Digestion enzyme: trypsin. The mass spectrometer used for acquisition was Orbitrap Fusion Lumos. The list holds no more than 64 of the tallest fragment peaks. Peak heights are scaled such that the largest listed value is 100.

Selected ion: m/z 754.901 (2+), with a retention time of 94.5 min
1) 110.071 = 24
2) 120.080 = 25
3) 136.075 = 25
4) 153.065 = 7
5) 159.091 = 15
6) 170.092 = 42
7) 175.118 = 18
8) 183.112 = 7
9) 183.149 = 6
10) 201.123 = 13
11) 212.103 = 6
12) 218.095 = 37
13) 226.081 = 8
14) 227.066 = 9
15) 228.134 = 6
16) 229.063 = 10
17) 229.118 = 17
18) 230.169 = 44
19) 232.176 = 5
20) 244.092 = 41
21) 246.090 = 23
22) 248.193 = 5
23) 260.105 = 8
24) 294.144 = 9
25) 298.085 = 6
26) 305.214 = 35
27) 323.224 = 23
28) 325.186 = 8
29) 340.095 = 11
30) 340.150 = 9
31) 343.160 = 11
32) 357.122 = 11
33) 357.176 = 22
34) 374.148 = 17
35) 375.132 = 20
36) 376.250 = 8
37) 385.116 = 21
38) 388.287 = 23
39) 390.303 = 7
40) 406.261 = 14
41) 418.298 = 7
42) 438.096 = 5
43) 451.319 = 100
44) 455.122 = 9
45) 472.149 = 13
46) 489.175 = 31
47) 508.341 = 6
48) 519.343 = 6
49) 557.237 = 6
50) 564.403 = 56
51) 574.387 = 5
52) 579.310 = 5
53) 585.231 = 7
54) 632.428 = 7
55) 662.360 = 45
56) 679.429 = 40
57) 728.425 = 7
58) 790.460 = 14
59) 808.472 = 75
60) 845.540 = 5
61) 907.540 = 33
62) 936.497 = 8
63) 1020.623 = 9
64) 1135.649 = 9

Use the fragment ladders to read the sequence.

The 2+ precursor at m/z 754.901 corresponds to a neutral mass of 1507.787 Da.

y series from the C-terminal end, starting value H2O + H+ (19.018):
y1 451.319: +432.301 = K(+304.21)
y2 564.403: +113.084 = L/I
y3 679.429: +115.026 = D
y4 808.472: +129.043 = E
y5 907.540: +99.068 = V
y6 1020.623: +113.083 = L/I
y7 1135.649: +115.026 = D
From the end of the y ladder to the whole peptide (MH+): 373.15 = residues not identified by this step

b series (read from the N-terminus; start 1.007, a proton):
b2 246.090: +245.083 = perhaps M + N (order unknown)
b3 374.148: +128.058 = Q
b4 489.175: +115.027 = D

These singly charged ions give only part of the sequence: <gap 245.083>QDLVEDLK(+304.21). Any L could be I.

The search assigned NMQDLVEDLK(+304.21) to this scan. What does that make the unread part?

NM weighs 245.083, for the gap of 245.083.
Peptide mass: 1507.788 Da (calculated).

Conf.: near certain, 99%
Marked peaks:
int DL-28	201.123
a2	218.095
b2-17	229.063
int DL	229.118
int QD	244.092
b2	246.090
int MQ	260.105
cleaved tag	305.214
b3-17	357.122
int QDL	357.176
b3	374.148
int MQD	375.132
y1	451.319
b4-17	472.149
b4	489.175
y2	564.403
b5-17	585.231
y3	679.429
y4-18	790.460
y4	808.472
y5	907.540
y6	1020.623
y7	1135.649